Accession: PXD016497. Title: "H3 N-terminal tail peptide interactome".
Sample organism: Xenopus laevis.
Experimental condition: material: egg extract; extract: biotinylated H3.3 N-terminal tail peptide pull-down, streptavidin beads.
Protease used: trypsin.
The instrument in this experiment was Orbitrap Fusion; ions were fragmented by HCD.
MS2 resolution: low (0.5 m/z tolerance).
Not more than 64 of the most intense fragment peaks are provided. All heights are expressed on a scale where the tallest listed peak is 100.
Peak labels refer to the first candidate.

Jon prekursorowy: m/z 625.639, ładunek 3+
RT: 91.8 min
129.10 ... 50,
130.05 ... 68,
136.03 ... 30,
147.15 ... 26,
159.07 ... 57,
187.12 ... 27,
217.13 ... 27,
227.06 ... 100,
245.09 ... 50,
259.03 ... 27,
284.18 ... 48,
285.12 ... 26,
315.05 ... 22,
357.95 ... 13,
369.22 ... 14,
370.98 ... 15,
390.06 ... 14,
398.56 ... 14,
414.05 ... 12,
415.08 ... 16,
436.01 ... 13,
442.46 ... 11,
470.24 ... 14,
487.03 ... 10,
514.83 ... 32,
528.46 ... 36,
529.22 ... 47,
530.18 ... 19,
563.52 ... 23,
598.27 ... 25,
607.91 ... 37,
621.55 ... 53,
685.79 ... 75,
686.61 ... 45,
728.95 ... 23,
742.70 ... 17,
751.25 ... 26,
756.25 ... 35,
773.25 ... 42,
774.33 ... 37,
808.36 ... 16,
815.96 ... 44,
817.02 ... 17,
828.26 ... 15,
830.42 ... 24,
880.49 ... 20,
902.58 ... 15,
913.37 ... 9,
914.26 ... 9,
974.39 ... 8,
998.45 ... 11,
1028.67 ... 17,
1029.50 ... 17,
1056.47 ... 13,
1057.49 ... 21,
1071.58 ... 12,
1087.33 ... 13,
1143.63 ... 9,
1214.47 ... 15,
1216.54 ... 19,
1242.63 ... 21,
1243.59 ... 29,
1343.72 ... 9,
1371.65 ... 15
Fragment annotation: {"y2 +EP": 245.09, "b4": 529.22, "b6 +PF": 773.25, "b7^2 +P": 436.01, "b8 +W": 1056.47, "b8^2": 528.46, "b9 +W": 1242.63, "b9^2": 621.55, "b9^3": 415.08, "b10^2 +Q": 685.79, "b11^2 +M": 751.25, "b12^2 +E": 815.96, "b13^2 +E": 880.49, "y4-18": 487.03, "b6-17": 756.25, "a1": 129.10, "a5": 598.27, "Imm-W": 159.07, "b4 iso1": 530.18}
Possible sequences:
1. RKPFPFPWWQMEEP	0.99
Molecular formula: C92H123N21O20S; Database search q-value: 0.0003; Precursor neutral mass: 1873.895 Da; Stretches of unproven order: R1-F4, P5-F6